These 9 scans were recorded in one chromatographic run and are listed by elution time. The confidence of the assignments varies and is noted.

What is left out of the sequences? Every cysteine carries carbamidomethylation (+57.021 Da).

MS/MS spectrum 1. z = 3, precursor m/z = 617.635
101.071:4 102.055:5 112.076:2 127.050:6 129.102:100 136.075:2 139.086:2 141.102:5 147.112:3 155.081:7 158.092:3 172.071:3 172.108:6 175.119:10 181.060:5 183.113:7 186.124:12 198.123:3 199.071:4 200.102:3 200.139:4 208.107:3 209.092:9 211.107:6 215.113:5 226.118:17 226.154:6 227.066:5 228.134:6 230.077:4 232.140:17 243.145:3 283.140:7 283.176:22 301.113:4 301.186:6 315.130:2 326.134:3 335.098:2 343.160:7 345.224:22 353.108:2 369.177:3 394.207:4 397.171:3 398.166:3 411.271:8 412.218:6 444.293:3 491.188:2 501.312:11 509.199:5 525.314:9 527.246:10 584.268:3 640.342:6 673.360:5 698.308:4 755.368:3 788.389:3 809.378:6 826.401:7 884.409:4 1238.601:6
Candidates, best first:
1. LNDAQAPKEEDN(-17.03)NKPGK (very low, 20%)
2. LNDAQAPKEEDNN(-17.03)KPGK (very low, 15%)
The site of the modification is ambiguous.
Matched peaks, taking the likeliest candidate: y1+ = 147.112; y3+ = 301.186; y6+ = 640.342; y7+ = 755.368; y8+ = 884.409; y11+ = 1238.601; b2+ = 228.134; b3+ = 343.160; y1-H2O+ = 129.102; y2-H2O+ = 186.124; y3-H2O+ = 283.176; y4-H2O+ = 411.271; b2-NH3+ = 211.107; b3-NH3+ = 326.134; b4-NH3+ = 397.171; a2+ = 200.139; Q immonium = 101.071; E immonium = 102.055

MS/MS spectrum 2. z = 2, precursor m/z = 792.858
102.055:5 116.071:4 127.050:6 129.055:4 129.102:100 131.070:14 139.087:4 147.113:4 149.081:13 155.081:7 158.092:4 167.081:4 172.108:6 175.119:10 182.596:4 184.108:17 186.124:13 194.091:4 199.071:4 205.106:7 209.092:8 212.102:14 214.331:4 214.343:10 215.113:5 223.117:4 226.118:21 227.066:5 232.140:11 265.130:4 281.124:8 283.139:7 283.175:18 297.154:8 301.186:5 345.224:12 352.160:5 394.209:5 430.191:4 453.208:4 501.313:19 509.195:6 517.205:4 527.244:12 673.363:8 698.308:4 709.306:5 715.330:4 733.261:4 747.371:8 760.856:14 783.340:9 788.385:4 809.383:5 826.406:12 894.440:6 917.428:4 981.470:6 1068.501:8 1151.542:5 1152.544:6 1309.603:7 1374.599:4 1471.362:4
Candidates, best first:
1. QT(-18.01)SAM(+15.99)SSFGGTGGGSVR (very low, 35%)
Matched peaks: y1+ = 175.119; y9+ = 747.371; y10+ = 894.440; y11+ = 981.470; y12+ = 1068.501; b2+ = 212.102; b5+ = 517.205; y1-NH3+ = 158.092; y13-CH4SO+ = 1151.542; y15-CH4SO+ = 1309.603; b2-H2O+ = 194.091; b3-H2O+ = 281.124; b4-H2O+ = 352.160; b5-CH4SO+ = 453.208; a2+ = 184.108; parent-CH4SO++ = 760.856; y13-CH4SO+ isotope = 1152.544

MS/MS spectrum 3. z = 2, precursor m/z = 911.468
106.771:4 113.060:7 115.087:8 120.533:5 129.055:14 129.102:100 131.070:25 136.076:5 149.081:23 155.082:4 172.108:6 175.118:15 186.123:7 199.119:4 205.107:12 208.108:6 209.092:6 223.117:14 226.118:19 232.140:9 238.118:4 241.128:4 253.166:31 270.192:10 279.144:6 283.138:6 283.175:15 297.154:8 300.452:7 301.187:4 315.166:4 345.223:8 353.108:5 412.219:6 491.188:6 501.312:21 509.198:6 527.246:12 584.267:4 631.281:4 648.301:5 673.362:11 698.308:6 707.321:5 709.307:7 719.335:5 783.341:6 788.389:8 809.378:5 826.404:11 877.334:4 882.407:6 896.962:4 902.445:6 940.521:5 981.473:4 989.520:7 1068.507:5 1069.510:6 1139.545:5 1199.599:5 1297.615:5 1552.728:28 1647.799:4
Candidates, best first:
1. VR(+14.02)PASSAASVYAGAGGSGSR (low, 40%)
Matched peaks: y1+ = 175.118; y8+ = 648.301; y9+ = 719.335; y10+ = 882.407; y11+ = 981.473; y12+ = 1068.507; y13+ = 1139.545; y15+ = 1297.615; y18+ = 1552.728; b2+ = 270.192; b10+ = 940.521; b19+ = 1647.799; y8-NH3+ = 631.281; b2-NH3+ = 253.166; parent-H2O++ = 902.445; Y immonium = 136.076; y12+ isotope = 1069.510

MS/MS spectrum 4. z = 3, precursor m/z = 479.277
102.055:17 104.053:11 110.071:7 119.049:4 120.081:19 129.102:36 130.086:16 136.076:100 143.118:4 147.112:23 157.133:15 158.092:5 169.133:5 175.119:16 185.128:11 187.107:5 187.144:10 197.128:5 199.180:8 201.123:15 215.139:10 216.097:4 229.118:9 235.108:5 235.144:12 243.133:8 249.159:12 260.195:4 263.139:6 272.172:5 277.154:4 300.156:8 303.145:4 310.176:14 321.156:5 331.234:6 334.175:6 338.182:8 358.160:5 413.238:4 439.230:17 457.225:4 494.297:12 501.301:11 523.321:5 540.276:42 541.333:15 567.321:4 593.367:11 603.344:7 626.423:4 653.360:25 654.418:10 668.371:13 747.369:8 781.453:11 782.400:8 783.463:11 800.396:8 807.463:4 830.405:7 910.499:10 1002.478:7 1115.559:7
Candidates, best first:
1. KLALDIEITTYR (high, 99%)
Theoretical neutral mass: 1434.8082 Da
Matched peaks: y1+ = 175.119; y2+ = 338.182; y3+ = 439.230; y4+ = 540.276; y5+ = 653.360; y6+ = 782.400; b5+ = 541.333; b6+ = 654.418; b7+ = 783.463; y1-NH3+ = 158.092; y2-NH3+ = 321.156; b5-H2O+ = 523.321; a6+ = 626.423; ALD internal = 300.156; DIE internal = 358.160; LALD internal = 413.238; E immonium = 102.055; Y immonium = 136.076

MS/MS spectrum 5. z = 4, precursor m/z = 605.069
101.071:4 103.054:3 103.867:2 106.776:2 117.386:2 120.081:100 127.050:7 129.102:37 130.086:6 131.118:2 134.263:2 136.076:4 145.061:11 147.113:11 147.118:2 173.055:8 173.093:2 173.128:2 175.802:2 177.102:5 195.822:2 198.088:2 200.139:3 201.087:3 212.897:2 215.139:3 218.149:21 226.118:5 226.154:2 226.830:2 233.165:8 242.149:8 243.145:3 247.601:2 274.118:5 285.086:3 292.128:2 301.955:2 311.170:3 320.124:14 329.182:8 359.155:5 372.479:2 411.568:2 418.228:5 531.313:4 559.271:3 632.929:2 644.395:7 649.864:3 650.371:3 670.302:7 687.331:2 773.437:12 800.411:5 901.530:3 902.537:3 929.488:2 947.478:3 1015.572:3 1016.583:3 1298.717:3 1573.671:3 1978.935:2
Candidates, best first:
1. NGFIQSLK(+27.99)DDPSVSKEILAEAK (very low, 10%)
2. (+27.99)-NGFIQSLKDDPSVSKEILAEAK (very low, 10%)
3. NGFIQSLKDDPSVS(+27.99)KEILAEAK (very low, 5%)
4. NGFIQSLKDDPS(+27.99)VSKEILAEAK (very low, 5%)
The site of the modification is ambiguous.
Matched peaks, taking the likeliest candidate: y1+ = 147.113; y2+ = 218.149; y4+ = 418.228; y5+ = 531.313; y6+ = 644.395; y7+ = 773.437; y8+ = 901.530; y17++ = 929.488; y1-H2O+ = 129.102; y1-NH3+ = 130.086; y2-H2O+ = 200.139; y3-H2O+ = 329.182; AE-CO internal = 173.093; AE internal = 201.087; IQ internal = 242.149; Q immonium = 101.071; F immonium = 120.081

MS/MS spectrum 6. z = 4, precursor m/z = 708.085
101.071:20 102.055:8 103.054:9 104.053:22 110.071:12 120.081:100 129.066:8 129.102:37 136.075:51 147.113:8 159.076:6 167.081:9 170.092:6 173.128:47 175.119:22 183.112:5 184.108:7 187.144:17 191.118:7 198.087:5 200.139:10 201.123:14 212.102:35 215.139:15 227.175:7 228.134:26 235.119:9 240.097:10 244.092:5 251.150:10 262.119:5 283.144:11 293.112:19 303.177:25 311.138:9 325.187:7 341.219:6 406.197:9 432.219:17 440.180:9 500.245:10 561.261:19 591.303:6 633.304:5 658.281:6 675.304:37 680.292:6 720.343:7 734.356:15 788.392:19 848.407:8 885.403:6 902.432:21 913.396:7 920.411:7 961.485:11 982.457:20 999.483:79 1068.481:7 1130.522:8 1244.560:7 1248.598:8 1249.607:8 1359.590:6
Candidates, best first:
1. FNKDQQ(+0.98)SAFYEILNMPNLNEEQR (low, 60%)
2. FNKDQ(+0.98)QSAFYEILNMPNLNEEQR (very low, 15%)
3. FN(+0.98)KDQQSAFYEILNMPNLNEEQR (very low, 15%)
The site of the modification is ambiguous.
Matched peaks, taking the likeliest candidate: y1+ = 175.119; y2+ = 303.177; y3+ = 432.219; y4+ = 561.261; y5+ = 675.304; y6+ = 788.392; y7+ = 902.432; y8+ = 999.483; y8++ = 500.245; y9+ = 1130.522; y10+ = 1244.560; b2+ = 262.119; b5+ = 633.304; b8+ = 920.411; b11+ = 1359.590; b11++ = 680.292; y5-NH3+ = 658.281; y7-NH3+ = 885.403; y8-NH3+ = 982.457; SA internal = 159.076; PN-CO internal = 184.108; LN-CO internal = 200.139; PN internal = 212.102; IL internal = 227.175; LN internal = 228.134; DQ internal = 244.092; FY-CO internal = 283.144; YE internal = 293.112; FY internal = 311.138; PNL internal = 325.187; ILN internal = 341.219; YEI internal = 406.197; FYE internal = 440.180; Q immonium = 101.071; E immonium = 102.055; M immonium = 104.053; F immonium = 120.081; Y immonium = 136.075

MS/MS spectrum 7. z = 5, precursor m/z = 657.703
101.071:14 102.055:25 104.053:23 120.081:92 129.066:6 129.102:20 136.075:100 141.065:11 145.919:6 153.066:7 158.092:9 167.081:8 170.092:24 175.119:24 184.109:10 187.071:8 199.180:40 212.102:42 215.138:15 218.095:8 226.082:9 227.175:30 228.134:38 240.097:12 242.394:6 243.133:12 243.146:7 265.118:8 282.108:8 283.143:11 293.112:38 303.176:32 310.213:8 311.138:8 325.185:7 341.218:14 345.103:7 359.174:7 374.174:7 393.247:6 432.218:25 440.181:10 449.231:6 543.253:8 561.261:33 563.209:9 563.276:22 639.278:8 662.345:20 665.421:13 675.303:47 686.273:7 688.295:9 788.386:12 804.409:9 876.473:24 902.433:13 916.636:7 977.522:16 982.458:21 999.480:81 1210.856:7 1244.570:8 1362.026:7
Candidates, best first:
1. ADN(+0.98)NFNKEQQNAFYEILNMPNLNEEQR (low, 40%)
2. ADNN(+0.98)FNKEQQNAFYEILNMPNLNEEQR (very low, 35%)
3. ADNNFNKEQQN(+0.98)AFYEILNMPNLNEEQR (very low, 5%)
4. ADNNFN(+0.98)KEQQNAFYEILNMPNLNEEQR (very low, 5%)
Matched peaks, taking the likeliest candidate: y1+ = 175.119; y2+ = 303.176; y3+ = 432.218; y4+ = 561.261; y5+ = 675.303; y6+ = 788.386; y7+ = 902.433; y8+ = 999.480; y10+ = 1244.570; b2+ = 187.071; b5+ = 563.209; b12++ = 688.295; y1-NH3+ = 158.092; y4-H2O+ = 543.253; y8-NH3+ = 982.458; PN-CO internal = 184.109; IL-CO internal = 199.180; PN internal = 212.102; EI-CO internal = 215.138; IL internal = 227.175; LN internal = 228.134; EI internal = 243.133; NK internal = 243.146; YE-CO internal = 265.118; FY-CO internal = 283.143; YE internal = 293.112; FY internal = 311.138; PNL internal = 325.185; ILN internal = 341.218; DN(+0.98)N internal = 345.103; LNM internal = 359.174; FYE internal = 440.181; Q immonium = 101.071; E immonium = 102.055; M immonium = 104.053; F immonium = 120.081; Y immonium = 136.075

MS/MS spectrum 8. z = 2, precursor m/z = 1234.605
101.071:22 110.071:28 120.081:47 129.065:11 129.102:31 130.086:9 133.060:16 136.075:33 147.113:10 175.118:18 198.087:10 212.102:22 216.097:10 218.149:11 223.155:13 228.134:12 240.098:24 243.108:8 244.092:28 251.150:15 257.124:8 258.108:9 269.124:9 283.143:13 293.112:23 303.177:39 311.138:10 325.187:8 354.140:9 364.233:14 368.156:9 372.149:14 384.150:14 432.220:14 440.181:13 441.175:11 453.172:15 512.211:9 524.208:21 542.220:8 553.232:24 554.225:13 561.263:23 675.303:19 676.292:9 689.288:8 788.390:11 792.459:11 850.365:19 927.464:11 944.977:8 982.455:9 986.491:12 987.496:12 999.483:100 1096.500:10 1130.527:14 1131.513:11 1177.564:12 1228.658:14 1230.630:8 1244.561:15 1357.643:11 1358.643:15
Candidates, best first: none found

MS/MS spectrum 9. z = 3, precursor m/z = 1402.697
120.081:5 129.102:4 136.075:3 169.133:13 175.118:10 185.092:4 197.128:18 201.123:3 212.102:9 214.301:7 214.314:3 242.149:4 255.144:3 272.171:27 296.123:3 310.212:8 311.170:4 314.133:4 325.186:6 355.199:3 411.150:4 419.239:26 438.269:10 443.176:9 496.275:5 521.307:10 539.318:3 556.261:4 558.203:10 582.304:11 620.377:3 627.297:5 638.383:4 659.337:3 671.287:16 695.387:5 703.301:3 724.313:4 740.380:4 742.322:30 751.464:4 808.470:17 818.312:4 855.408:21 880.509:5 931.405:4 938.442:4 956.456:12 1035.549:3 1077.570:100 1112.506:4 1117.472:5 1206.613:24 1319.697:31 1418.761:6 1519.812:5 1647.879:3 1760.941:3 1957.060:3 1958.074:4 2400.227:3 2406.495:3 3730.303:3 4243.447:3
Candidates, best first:
1. DPSEELALTSSPNFSQEDLGEPVLQTVLEPGDLLYFPR via the M+3 peak (fairly high, 85%)
2. DPSEELALTSSPN(+0.98)FSQEDLGEPVLQTVLEPGDLLYFPR via the M+2 peak (very low, 10%)
The 1 Da shift has two readings: isotope or deamidation.
Theoretical neutral mass: 4202.0583 Da
Matched peaks, taking the likeliest candidate: y1+ = 175.118; y2+ = 272.171; y3+ = 419.239; y4+ = 582.304; y5+ = 695.387; y6+ = 808.470; y9+ = 1077.570; y10+ = 1206.613; y11+ = 1319.697; y12+ = 1418.761; y13+ = 1519.812; y14+ = 1647.879; y15+ = 1760.941; y17+ = 1957.060; b5+ = 558.203; b6+ = 671.287; b7+ = 742.322; b8+ = 855.408; b9+ = 956.456; y2-NH3+ = 255.144; b4-H2O+ = 411.150; b7-H2O+ = 724.313; b9-H2O+ = 938.442; b11-H2O+ = 1112.506; a2+ = 185.092; PV-CO internal = 169.133; PV internal = 197.128; TV internal = 201.123; PN internal = 212.102; LQ internal = 242.149; PSE-H2O internal = 296.123; PVL internal = 310.212; PSE internal = 314.133; PVLQ internal = 438.269; PSEE internal = 443.176; PGDLL internal = 496.275; PVLQT internal = 539.318; PSEEL internal = 556.261; PSEELA internal = 627.297; PVLQTV internal = 638.383; PGDLLY internal = 659.337; PNFSQE internal = 703.301; F immonium = 120.081; Y immonium = 136.075; y17+ isotope = 1958.074

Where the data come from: Species sampled: Mus musculus. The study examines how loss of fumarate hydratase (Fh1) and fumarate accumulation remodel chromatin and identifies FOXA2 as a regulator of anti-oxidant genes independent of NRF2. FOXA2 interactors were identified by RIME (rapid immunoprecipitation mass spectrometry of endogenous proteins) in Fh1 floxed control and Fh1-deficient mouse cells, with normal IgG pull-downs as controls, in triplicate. Sample details: strain: Fh1-/- clone 1 cell line; material: cells; genotype: Fh1 knockout; time: 48 hours culture; extract: RIME immunoprecipitation, on-bead tryptic digest. The proteins were cleaved with trypsin. Instrument used: Q Exactive HF. Fragmentation used: HCD.